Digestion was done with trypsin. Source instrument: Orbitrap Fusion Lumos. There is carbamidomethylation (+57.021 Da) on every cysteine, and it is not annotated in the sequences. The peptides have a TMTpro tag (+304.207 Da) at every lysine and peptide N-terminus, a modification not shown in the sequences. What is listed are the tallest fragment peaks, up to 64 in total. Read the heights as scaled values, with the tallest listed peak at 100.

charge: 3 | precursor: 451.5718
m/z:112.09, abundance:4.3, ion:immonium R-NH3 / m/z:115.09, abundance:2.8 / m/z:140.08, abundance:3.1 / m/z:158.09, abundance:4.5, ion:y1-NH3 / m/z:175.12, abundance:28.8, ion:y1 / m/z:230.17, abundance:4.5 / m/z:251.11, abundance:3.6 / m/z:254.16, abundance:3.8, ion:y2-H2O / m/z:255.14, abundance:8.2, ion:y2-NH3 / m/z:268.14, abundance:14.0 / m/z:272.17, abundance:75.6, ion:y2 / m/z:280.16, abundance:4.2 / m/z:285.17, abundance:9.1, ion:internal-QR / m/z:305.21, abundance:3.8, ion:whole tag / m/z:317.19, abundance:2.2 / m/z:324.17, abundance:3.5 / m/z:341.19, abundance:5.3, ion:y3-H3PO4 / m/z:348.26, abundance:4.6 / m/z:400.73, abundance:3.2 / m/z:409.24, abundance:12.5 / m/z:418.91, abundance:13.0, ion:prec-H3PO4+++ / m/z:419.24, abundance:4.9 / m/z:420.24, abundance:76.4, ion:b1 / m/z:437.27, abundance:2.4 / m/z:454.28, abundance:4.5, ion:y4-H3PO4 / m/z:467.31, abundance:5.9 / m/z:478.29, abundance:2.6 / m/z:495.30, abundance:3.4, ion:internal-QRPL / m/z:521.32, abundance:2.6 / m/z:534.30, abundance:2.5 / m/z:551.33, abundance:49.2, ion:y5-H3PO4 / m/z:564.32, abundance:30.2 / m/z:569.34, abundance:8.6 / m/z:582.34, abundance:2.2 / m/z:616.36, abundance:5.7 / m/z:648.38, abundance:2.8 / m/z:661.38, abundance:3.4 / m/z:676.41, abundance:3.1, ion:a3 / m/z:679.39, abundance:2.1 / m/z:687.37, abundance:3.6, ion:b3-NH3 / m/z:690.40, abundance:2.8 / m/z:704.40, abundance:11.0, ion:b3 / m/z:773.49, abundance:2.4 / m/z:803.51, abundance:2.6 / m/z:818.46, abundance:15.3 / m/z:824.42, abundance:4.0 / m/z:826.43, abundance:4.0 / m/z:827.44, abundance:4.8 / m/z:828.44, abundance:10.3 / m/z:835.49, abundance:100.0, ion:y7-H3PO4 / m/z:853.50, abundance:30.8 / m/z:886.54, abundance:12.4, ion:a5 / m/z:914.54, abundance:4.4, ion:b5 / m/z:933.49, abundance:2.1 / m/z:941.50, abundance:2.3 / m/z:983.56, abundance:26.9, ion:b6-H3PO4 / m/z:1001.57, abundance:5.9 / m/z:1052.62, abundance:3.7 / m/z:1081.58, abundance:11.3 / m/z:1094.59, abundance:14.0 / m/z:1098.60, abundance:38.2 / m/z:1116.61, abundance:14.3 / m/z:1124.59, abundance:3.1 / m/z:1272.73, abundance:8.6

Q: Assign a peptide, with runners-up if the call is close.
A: DQRPLS(ph)PR
Reliability: secure, 99%

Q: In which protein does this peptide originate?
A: Serine protease FAM111A (Fam111a, Q9D2L9), residues 54 to 61.

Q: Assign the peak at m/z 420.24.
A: The peak at m/z 420.24 is assigned to b1, which represents the first residue (D), charge 1+.

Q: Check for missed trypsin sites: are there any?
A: Zero.